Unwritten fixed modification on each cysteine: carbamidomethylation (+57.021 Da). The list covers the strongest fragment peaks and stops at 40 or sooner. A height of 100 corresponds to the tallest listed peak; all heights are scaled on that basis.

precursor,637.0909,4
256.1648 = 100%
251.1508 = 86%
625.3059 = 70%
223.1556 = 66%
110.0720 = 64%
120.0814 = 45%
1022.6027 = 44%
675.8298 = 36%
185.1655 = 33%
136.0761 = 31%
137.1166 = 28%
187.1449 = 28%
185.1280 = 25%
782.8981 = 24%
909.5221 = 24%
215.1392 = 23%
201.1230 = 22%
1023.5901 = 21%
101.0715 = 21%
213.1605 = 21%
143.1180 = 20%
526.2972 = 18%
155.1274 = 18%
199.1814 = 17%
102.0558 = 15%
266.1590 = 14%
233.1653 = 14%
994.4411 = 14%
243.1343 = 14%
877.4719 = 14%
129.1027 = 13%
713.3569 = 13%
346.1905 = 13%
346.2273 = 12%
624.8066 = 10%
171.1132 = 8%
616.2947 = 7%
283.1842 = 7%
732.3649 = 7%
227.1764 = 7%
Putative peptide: VLLEAGEGLVTITPTTGSDGR[Label:13C(6)15N(4)]PDAR[Label:13C(6)15N(4)] (good)
Modifications: a heavy SILAC label on R21 and a heavy SILAC label on R25 | Molecular formula: C95[13C]12H181N23[15N]8O39 | Calculated monoisotopic mass: 2544.3298 Da | Explained intensity: 33% | Backbone bonds with an ion: 8 of 24 | Protein match: Dipeptidyl peptidase 3 (DPP3, Q9NY33) | Position in protein: 578-602
Peak identities:
256.1648 = 100% y2+
251.1508 = 86% ?
625.3059 = 70% y12++
223.1556 = 66% ?
110.0720 = 64% ?
120.0814 = 45% ?
1022.6027 = 44% ?
675.8298 = 36% y13++
185.1655 = 33% a2+
136.0761 = 31% ?
137.1166 = 28% ?
187.1449 = 28% ?
185.1280 = 25% y1+
782.8981 = 24% y15++
909.5221 = 24% ?
215.1392 = 23% ?
201.1230 = 22% ?
1023.5901 = 21% ?
101.0715 = 21% ?
213.1605 = 21% b2+
143.1180 = 20% ?
526.2972 = 18% ?
155.1274 = 18% ?
199.1814 = 17% ?
102.0558 = 15% immonium E
266.1590 = 14% ?
233.1653 = 14% ?
994.4411 = 14% ?
243.1343 = 14% ?
877.4719 = 14% ?
129.1027 = 13% ?
713.3569 = 13% ?
346.1905 = 13% y6++
346.2273 = 12% ?
624.8066 = 10% ?
171.1132 = 8% ?
616.2947 = 7% y12-H2O++
283.1842 = 7% ?
732.3649 = 7% y14++
227.1764 = 7% ?

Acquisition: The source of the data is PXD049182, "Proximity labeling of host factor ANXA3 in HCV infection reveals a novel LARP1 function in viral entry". Recorded for this sample: organism: Homo sapiens; hepatitis C virus; strain: Huh7.5; material: cell lysate streptavidin pull-down; extract: biotinylated proteins, streptavidin enrichment, in-gel trypsin digest. The digestion used trypsin. Fragmentation by HCD; spectra measured on Q Exactive.